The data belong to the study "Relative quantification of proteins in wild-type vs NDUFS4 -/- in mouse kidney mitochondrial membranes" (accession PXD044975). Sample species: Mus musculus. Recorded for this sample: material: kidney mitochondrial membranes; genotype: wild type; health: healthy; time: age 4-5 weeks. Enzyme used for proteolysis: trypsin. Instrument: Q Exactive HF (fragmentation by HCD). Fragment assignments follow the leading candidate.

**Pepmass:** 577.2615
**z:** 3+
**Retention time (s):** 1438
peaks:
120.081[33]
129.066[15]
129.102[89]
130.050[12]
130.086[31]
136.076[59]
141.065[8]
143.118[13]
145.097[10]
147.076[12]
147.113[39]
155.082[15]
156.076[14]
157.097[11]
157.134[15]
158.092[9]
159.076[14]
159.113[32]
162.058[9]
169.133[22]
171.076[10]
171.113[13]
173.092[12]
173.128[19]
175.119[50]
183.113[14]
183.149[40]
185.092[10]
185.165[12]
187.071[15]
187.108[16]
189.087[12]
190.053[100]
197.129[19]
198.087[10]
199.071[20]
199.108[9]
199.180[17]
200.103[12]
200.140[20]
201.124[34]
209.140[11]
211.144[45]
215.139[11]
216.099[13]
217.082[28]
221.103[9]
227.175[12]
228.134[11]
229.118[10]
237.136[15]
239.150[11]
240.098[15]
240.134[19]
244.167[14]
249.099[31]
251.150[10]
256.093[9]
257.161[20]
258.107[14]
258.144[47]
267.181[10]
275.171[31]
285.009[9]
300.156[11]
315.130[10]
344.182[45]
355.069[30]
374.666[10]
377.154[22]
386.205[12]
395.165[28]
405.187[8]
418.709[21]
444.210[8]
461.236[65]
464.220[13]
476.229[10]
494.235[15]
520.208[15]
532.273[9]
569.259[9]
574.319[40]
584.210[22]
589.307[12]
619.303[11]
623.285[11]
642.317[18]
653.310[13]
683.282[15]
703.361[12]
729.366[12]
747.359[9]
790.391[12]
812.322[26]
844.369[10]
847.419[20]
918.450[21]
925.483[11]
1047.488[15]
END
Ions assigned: y1 = 147.113, y2 = 275.171, y4 = 461.236, y5 = 574.319, y6 = 703.361, y7 = 790.391, y8 = 847.419, y9 = 918.450, y10 = 1047.488, y12^2 = 642.317, b1 = 190.053, b4 = 584.210, b5 = 683.282, b6 = 812.322, y1-18 = 129.102, y1-17 = 130.086, y2-18 = 257.161, y2-17 = 258.144, y3-18 = 386.205, y4-17 = 444.210, a1 = 162.058, internal AGS-18 = 198.087, internal AGS = 216.099, internal EAG-18 = 240.098, internal EAG = 258.107, internal VEA = 300.156, internal GEQ = 315.130, internal EQH-18 = 377.154, internal EQH = 395.165, internal EQHV = 494.235
Best candidate: [+42.0106]-M[+15.9949]EQHVEAGSELGEQK (prob. 0.99)
Error: +0.1 ppm
Intensity explained: 40%
Cleavages seen: 12 of 14